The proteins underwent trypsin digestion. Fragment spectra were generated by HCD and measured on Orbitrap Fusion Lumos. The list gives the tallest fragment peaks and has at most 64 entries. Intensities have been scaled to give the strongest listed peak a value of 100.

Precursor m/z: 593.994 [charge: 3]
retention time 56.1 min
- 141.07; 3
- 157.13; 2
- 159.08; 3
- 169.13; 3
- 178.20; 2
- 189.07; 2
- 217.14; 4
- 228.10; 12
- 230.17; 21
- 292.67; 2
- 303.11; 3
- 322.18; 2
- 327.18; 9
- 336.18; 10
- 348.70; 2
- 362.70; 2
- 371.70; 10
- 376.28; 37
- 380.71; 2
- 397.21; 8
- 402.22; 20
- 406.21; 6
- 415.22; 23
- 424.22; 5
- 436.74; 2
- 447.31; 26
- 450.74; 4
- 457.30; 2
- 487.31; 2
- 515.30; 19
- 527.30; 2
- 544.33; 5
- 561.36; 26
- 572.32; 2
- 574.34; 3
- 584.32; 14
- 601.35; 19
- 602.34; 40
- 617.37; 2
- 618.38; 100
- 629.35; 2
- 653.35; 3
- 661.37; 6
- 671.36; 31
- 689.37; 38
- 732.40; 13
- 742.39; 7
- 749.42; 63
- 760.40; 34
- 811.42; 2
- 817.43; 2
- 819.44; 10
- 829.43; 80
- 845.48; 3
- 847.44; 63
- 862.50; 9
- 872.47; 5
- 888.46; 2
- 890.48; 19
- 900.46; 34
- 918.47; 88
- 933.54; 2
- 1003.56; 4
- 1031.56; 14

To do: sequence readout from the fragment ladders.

The 3+ precursor ion, m/z 593.994, has neutral mass 1778.960 Da.

y fragments, read from the C-terminus, starting with one water and one proton (19.018):
y1 376.28: +357.26 = K(+229.16)
y2 447.31: +71.03 = A
y3 561.36: +114.05 = N
y4 618.38: +57.02 = G
y5 749.42: +131.04 = M
y6 862.50: +113.08 = L/I
y7 933.54: +71.04 = A
Beyond the last y ion, up to the whole peptide (MH+): 846.43 = a stretch of undetermined residues

Start at 1.007 (a proton) and follow the b series from the N-terminus:
b2 402.22: +401.21 = a mass that would fit D + G, after taking off the terminal +229.16
b3 515.30: +113.08 = L/I
b4 602.34: +87.04 = S
b5 689.37: +87.03 = S
b6 760.40: +71.03 = A
b7 847.44: +87.04 = S
b8 918.47: +71.03 = A
b9 1031.56: +113.09 = L/I

These steps get as far as (401.21 Da)LSSASALMGNAK(+229.16), leaving the gaps open. L is written for L/I.

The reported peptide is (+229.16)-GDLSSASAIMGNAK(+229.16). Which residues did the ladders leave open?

401.21 = (+229.16)-GD (calculated 401.211)
The whole peptide comes to 1778.960 Da, against 1778.960 measured.

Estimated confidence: confident
Peaks accounted for: 141.07 [SA-H2O internal] | 159.08 [SA internal] | 189.07 [MG internal] | 230.17 [whole tag] | 303.11 [MGN internal] | 376.28 [y(1)+] | 402.22 [b(2)+] | 447.31 [y(2)+] | 487.31 [a(3)+] | 515.30 [b(3)+] | 544.33 [y(3)-NH3+] | 561.36 [y(3)+] | 574.34 [a(4)+] | 584.32 [b(4)-H2O+] | 601.35 [y(4)-NH3+] | 602.34 [b(4)+] | 618.38 [y(4)+] | 661.37 [a(5)+] | 671.36 [b(5)-H2O+] | 689.37 [b(5)+] | 732.40 [y(5)-NH3+] | 742.39 [b(6)-H2O+] | 749.42 [y(5)+] | 760.40 [b(6)+] | 819.44 [a(7)+] | 829.43 [b(7)-H2O+] | 845.48 [y(6)-NH3+] | 847.44 [b(7)+] | 862.50 [y(6)+] | 890.48 [a(8)+] | 900.46 [b(8)-H2O+] | 918.47 [b(8)+] | 933.54 [y(7)+] | 1003.56 [a(9)+] | 1031.56 [b(9)+]